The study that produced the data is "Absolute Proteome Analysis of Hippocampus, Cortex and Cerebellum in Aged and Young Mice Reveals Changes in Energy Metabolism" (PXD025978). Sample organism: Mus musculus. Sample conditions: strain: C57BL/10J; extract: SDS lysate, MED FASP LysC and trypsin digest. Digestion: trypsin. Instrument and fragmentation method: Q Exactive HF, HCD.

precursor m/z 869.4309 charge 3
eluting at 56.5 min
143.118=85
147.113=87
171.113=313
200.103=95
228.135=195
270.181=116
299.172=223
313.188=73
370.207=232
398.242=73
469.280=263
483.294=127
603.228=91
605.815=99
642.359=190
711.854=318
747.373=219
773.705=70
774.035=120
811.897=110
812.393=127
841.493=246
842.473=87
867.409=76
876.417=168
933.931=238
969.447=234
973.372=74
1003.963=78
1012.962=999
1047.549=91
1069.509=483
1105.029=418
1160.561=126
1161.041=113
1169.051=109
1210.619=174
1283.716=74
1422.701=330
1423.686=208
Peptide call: VAVQAISADEEAPDYGSGVRQSGTAK
Match confidence: 99%
Modifications: none
Theoretical neutral mass: 2605.2620 Da
Explained intensity: 80%
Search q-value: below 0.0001
Stretches of unproven order: V1-A2, P13-D14, G16-A25
Ions assigned:
143.118=85 "a2"
147.113=87 "y1"
171.113=313 "b2"
200.103=95 "internal QA"
228.135=195 "internal VQ"
270.181=116 "b3"
299.172=223 "internal AVQ"
313.188=73 "internal QAI"
370.207=232 "internal AVQA"
398.242=73 "b4"
469.280=263 "b5"
483.294=127 "unassigned"
603.228=91 "unassigned"
605.815=99 "y12(2+)"
642.359=190 "unassigned"
711.854=318 "y14(2+)"
747.373=219 "y15(2+)"
773.705=70 "unassigned"
774.035=120 "unassigned"
811.897=110 "y16(2+)"
812.393=127 "y16(2+) isotope"
841.493=246 "unassigned"
842.473=87 "unassigned"
867.409=76 "y17-H2O(2+)"
876.417=168 "y17(2+)"
933.931=238 "y18(2+)"
969.447=234 "y19(2+)"
973.372=74 "unassigned"
1003.963=78 "y20-H2O(2+)"
1012.962=999 "y20(2+)"
1047.549=91 "y11"
1069.509=483 "y21(2+)"
1105.029=418 "y22(2+)"
1160.561=126 "unassigned"
1161.041=113 "unassigned"
1169.051=109 "y23(2+)"
1210.619=174 "y12"
1283.716=74 "unassigned"
1422.701=330 "y14"
1423.686=208 "unassigned"